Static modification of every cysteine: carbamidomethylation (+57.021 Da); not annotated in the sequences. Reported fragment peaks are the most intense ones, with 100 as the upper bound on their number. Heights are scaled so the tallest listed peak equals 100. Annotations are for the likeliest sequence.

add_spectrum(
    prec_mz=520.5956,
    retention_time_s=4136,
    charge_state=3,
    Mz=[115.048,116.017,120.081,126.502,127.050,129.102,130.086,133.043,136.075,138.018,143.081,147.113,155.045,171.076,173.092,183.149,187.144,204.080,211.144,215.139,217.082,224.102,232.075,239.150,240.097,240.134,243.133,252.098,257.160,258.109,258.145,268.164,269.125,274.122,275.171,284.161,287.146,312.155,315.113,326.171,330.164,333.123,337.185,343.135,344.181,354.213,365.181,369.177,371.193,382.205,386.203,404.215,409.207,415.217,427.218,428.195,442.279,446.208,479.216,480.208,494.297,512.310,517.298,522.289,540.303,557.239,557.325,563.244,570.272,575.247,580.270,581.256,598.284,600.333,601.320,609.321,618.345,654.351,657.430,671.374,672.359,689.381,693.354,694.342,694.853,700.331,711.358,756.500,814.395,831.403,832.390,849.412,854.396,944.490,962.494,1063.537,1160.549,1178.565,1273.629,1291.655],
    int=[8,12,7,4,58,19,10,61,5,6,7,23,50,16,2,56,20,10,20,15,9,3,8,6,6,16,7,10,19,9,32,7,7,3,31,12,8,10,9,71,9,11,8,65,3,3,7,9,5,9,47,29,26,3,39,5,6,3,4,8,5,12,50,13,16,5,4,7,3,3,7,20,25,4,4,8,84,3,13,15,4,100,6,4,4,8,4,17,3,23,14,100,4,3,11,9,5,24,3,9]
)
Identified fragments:
m/z 147.113: y1
m/z 275.171: y2
m/z 404.215: y3
m/z 517.298: y4
m/z 618.345: y5
m/z 689.381: y6
m/z 849.412: y7
m/z 962.494: y8
m/z 1063.537: y9
m/z 1178.565: y10
m/z 1291.655: y11
m/z 694.853: y12(2+)
m/z 269.125: b3
m/z 382.205: b4
m/z 598.284: b6
m/z 711.358: b7
m/z 129.102: y1-H2O
m/z 130.086: y1-NH3
m/z 257.160: y2-H2O
m/z 258.145: y2-NH3
m/z 386.203: y3-H2O
m/z 600.333: y5-H2O
m/z 601.320: y5-NH3
m/z 671.374: y6-H2O
m/z 672.359: y6-NH3
m/z 831.403: y7-H2O
m/z 832.390: y7-NH3
m/z 944.490: y8-H2O
m/z 1160.549: y10-H2O
m/z 1273.629: y11-H2O
m/z 155.045: b2-NH3
m/z 252.098: b3-NH3
m/z 365.181: b4-NH3
m/z 480.208: b5-NH3
m/z 580.270: b6-H2O
m/z 581.256: b6-NH3
m/z 693.354: b7-H2O
m/z 694.342: b7-NH3
m/z 354.213: a4
m/z 173.092: internal AT
m/z 183.149: internal PL-CO
m/z 187.144: internal TL-CO
m/z 204.080: internal CA-CO
m/z 211.144: internal PL
m/z 215.139: internal TL
m/z 217.082: internal DT
m/z 232.075: internal CA
m/z 240.097: internal EQ-H2O
m/z 243.133: internal LE
m/z 258.109: internal EQ
m/z 274.122: internal LC
m/z 312.155: internal LDT-H2O
m/z 315.113: internal CAT-H2O
m/z 326.171: internal PLD
m/z 330.164: internal LDT
m/z 333.123: internal CAT
m/z 344.181: internal TLE
m/z 371.193: internal LEQ
m/z 415.217: internal ATLE
m/z 427.218: internal PLDT
m/z 446.208: internal TLCA
m/z 540.303: internal PLDTL
m/z 700.331: internal PLDTLC
m/z 133.043: immonium C(cam)
Rank 1: GNPLDTLCATLEQK 99%
Elemental formula: C65H110N18O24S | Calculated mass: 1558.7661 Da | Taxon: Sordaria macrospora | Precursor neutral mass: 1558.765 Da | Residues the ladder does not order: G1-N2

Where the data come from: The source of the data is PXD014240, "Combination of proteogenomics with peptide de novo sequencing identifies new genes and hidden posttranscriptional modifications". The sample was sourced from Sordaria macrospora. The sample: strain: R19027 (wild type); genotype: wild type; genome: PRJNA391581; material: mycelium; time: 7 days; medium: BMM liquid medium; method: trypsin digestion, pH 8. Protein cleavage by trypsin.